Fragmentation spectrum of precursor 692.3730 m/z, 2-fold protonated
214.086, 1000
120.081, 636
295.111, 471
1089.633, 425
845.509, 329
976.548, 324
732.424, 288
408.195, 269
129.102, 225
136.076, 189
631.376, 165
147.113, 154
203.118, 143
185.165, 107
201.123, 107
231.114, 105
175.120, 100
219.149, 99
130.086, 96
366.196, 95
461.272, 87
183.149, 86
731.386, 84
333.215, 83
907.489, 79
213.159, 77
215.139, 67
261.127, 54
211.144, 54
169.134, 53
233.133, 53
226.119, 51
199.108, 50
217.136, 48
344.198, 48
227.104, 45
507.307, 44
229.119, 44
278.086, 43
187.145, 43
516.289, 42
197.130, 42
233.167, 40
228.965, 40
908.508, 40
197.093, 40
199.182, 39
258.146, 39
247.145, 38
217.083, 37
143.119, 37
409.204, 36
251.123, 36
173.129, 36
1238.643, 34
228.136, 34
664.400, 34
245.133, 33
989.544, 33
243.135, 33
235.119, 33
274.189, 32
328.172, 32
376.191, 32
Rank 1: FM[Oxidation]LMLTGLQSVK
Match probability: 0.99
Next best: none
Mods: oxidation on M2 | Elemental formula: C62H106N14O17S2 | Theoretical neutral mass: 1382.7302 Da | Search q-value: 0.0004 | Neutral mass: 1382.731 Da
Marked peaks: y1 147.113, y3 333.215, y4 461.272, y6 631.376, y7 732.424, y8 845.509, y9 976.548, y10 1089.633, b2 295.111, b3 408.195, y1-H2O 129.102, y1-NH3 130.086, b2-CH4SO 231.114, b3-CH4SO 344.198, LT-CO internal 187.145, LT-H2O internal 197.130, LT internal 215.139, LM-CO internal 217.136, M[Oxidation]L-CO internal 233.133, LM internal 245.133, M[Oxidation]L internal 261.127, F immonium 120.081

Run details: The sample: organism: Metallosphaera javensis and Candidatus Micrarchaeota ARM-1; material: whole cells; treatment: co-culture with symbiont ARM-1. The proteins had been digested by trypsin. Fragment spectra were generated by HCD and measured on Orbitrap Exploris 480.